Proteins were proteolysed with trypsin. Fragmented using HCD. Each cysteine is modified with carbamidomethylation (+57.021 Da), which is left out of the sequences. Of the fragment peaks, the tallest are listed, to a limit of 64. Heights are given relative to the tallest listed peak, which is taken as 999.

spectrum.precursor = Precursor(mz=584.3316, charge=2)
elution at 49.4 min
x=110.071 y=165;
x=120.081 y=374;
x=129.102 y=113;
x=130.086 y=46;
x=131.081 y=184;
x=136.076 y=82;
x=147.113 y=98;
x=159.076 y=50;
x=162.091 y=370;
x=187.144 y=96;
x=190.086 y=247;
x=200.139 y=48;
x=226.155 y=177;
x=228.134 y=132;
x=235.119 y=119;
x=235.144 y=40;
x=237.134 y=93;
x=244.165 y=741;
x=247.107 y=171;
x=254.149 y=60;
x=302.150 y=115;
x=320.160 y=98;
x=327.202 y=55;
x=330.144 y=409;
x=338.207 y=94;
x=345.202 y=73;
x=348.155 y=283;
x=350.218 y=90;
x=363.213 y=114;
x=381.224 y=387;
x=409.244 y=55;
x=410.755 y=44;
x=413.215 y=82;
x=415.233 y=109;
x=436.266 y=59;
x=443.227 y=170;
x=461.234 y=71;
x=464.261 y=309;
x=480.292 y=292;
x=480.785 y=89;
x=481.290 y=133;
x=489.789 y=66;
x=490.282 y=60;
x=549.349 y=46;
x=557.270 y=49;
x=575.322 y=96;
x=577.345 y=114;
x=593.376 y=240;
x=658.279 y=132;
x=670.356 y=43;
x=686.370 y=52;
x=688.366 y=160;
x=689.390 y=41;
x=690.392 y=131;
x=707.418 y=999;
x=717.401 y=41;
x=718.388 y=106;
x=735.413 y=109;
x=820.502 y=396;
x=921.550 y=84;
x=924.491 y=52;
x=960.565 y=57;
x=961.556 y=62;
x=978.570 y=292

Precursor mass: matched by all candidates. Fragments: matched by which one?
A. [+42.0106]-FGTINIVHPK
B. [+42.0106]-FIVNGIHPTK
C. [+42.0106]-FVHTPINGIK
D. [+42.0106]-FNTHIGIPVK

Best fit: A

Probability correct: 99%
What each peak is:
y1+	147.11
y2+	244.17
y3+	381.22
y4+	480.29
y5+	593.38
y6+	707.42
y7+	820.50
y7++	410.76
y8+	921.55
y9+	978.57
y9++	489.79
b1+	190.09
b2+	247.11
b3+	348.16
b4+	461.23
b6+	688.37
b8+	924.49
y1-H2O+	129.10
y1-NH3+	130.09
y2-H2O+	226.16
y3-H2O+	363.21
y6-NH3+	690.39
y9-H2O+	960.57
y9-H2O++	480.79
b3-H2O+	330.14
b4-H2O+	443.23
b5-H2O+	557.27
b6-H2O+	670.36
a1+	162.09
a3+	320.16
precursor-H2O++	575.32
internal GT-CO	131.08
internal GT	159.08
internal IN-CO	200.14
internal IN	228.13
internal HP	235.12
internal VH	237.13
internal NIV	327.20
internal IVH	350.22
internal NIVH	464.26
imm(H)	110.07
imm(F)	120.08